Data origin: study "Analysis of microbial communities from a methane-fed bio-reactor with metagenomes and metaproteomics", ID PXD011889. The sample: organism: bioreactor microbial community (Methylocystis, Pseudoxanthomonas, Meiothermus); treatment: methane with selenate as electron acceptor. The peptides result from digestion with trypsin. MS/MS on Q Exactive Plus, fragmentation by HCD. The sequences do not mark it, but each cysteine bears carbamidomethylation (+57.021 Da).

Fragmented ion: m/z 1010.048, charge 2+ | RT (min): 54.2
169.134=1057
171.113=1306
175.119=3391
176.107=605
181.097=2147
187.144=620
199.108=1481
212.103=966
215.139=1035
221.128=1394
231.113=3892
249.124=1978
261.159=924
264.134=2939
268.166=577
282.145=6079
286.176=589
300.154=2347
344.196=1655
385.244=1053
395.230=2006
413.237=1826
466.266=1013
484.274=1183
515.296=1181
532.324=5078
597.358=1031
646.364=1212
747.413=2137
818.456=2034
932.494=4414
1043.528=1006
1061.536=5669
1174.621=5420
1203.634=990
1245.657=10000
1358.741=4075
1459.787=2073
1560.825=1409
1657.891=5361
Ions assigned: internal PT-CO 171.11 | y1 175.12 | internal PT-H2O 181.10 | internal TL-CO 187.14 | internal PT 199.11 | internal NP 212.10 | internal TL 215.14 | a2 221.13 | b2-H2O 231.11 | b2 249.12 | internal FL 261.16 | internal TIA-H2O 268.17 | internal PTT-H2O 282.15 | internal TIA 286.18 | internal PTT 300.15 | b3-H2O 344.20 | internal TLPT 413.24 | internal PTTIA 484.27 | y4-NH3 515.30 | y4 532.32 | internal PTTIAL 597.36 | y5 646.36 | y6 747.41 | y7 818.46 | y8 932.49 | y9-H2O 1043.53 | y9 1061.54 | y10 1174.62 | y11 1245.66 | y12 1358.74 | y13 1459.79 | y14 1560.83 | y15 1657.89
Match: FTLPTTIALENATNPFLR (99%)
Modified residues: none
Elemental formula: C93H147N23O27
Calculated mass: 2018.0837 Da
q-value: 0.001
Observed mass: 2018.081 Da